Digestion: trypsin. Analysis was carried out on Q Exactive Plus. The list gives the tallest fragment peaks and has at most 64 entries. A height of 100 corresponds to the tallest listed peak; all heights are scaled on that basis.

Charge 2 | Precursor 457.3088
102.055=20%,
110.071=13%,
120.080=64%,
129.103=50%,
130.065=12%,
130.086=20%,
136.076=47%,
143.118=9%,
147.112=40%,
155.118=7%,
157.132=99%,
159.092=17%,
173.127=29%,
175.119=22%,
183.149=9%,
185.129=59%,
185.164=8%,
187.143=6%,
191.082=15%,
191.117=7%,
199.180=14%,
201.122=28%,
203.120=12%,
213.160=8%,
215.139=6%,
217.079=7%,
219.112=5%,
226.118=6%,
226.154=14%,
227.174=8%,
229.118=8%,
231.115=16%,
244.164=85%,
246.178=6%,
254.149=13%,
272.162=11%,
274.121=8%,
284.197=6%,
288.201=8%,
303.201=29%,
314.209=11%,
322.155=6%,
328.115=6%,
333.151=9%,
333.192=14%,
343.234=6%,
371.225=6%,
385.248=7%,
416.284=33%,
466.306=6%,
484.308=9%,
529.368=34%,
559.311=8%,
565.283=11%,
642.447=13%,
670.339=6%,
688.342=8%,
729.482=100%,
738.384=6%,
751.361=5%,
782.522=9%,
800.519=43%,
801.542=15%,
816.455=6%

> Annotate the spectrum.
- 147.112: y1 +K
- 246.178: y2 +V
- 303.201: y3 +G
- 416.284: y4 +L
- 529.368: y5 +I
- 642.447: y6 +I
- 729.482: y7 +S
- 800.519: y8 +A
- 185.129: b2 +LA
- 272.162: b3 +S
- 129.103: y1-H2O
- 130.086: y1-NH3
- 254.149: b3-H2O
- 157.132: a2
- 244.164: a3
- 173.127: int(SI-CO)
- 199.180: int(II-CO)
- 201.122: int(SI)
- 227.174: int(II)
- 284.197: int(ILG)

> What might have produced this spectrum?
LASIILGVK
Match probability: 99%

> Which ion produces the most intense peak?
m/z 729.482 is due to y7, that is, the last 7 residues (SIILGVK), charge 1+.

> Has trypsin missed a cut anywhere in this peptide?
No missed cleavages.